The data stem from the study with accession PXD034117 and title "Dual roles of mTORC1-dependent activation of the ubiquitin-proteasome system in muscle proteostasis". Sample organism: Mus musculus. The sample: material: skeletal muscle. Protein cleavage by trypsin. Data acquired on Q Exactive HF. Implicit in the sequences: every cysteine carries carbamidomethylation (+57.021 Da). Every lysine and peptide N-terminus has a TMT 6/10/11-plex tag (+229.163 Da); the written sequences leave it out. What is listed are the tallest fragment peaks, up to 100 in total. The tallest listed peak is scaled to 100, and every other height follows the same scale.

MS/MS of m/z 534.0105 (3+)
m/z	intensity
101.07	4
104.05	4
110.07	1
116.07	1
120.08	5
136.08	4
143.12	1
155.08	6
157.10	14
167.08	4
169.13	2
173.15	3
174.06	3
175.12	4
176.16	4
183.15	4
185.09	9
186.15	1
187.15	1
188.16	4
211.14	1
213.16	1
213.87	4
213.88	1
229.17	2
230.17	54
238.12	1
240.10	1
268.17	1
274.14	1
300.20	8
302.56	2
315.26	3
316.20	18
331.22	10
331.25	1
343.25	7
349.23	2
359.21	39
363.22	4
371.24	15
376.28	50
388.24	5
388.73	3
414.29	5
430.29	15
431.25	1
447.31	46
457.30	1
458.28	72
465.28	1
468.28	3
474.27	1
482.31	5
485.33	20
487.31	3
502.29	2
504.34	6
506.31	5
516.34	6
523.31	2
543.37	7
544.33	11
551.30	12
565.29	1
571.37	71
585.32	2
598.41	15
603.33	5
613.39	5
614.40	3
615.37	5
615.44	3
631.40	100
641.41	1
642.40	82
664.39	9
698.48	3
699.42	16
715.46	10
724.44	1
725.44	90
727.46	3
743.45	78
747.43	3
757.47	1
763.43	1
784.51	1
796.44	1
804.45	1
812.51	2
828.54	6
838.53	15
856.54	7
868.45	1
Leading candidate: EVIATLLPSAK (99%)
PTMs: only the fixed ones
Theoretical neutral mass: 1599.0013 Da
Protein match: Motile sperm domain-containing protein 1 (Mospd1, Q8VEL0)
Position in protein: 112-122
Neutral mass: 1599.010 Da
Order taken from the database: P8-S9
Peaks accounted for: 157.10 = internal PS-CO, 167.08 = internal PS-H2O, 183.15 = internal LP-CO, 185.09 = internal PS, 211.14 = internal LP, 213.16 = internal VI, 230.17 = tag ion, 316.20 = y4++, 331.22 = a1, 359.21 = b1, 376.28 = y1, 430.29 = a2, 447.31 = y2, 458.28 = b2, 516.34 = y3-H2O, 543.37 = a3, 571.37 = b3, 613.39 = y4-H2O, 631.40 = y4, 642.40 = b4, 715.46 = a5, 725.44 = b5-H2O, 727.46 = y5-NH3, 743.45 = b5, 828.54 = a6, 838.53 = b6-H2O, 856.54 = b6